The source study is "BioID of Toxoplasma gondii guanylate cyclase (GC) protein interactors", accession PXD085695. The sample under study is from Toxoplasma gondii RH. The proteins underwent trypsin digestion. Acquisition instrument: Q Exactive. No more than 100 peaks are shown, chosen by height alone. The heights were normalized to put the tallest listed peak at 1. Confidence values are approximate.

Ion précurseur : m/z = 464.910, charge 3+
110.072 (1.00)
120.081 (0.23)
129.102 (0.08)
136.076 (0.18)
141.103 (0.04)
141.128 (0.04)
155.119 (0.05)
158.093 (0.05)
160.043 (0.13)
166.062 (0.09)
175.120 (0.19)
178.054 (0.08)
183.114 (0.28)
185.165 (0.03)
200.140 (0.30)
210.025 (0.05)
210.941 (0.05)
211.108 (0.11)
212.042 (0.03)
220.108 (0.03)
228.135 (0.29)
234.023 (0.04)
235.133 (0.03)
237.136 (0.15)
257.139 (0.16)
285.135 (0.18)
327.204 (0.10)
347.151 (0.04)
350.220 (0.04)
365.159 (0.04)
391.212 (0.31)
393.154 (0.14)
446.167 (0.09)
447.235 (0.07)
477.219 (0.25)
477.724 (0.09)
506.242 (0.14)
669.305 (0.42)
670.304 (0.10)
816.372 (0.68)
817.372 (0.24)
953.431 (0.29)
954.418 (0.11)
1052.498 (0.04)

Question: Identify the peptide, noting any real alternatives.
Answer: LNLVHFYDCLR
Match confidence: 0.99

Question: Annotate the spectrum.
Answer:
imm(H): 110.07
y6: 816.37
y5: 669.31
y3: 391.21
a2: 200.14
b2: 228.14
y7: 953.43
y7++: 477.22
y6 13C: 817.37
imm(F): 120.08
y1: 175.12
internal HF: 285.14
imm(Y): 136.08
internal HF-CO: 257.14
internal VH: 237.14
y4: 506.24
b2-NH3: 211.11
y5 13C: 670.30
internal NLV: 327.20
y7++ 13C: 477.72
y1-NH3: 158.09
internal LVH: 350.22
y8: 1052.50

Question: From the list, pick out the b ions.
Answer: b2.

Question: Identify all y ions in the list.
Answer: y1, y3, y4, y5, y6, y7 and y8.

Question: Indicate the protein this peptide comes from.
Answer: asparagine synthase (glutamine-hydrolyzing) (TGVEG_253430, B9PWN3), residues 409 to 419; number of other genes with the same peptide: 1.

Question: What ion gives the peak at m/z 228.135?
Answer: m/z 228.135 is due to b2, that is, the first 2 residues (LN), charge 1+.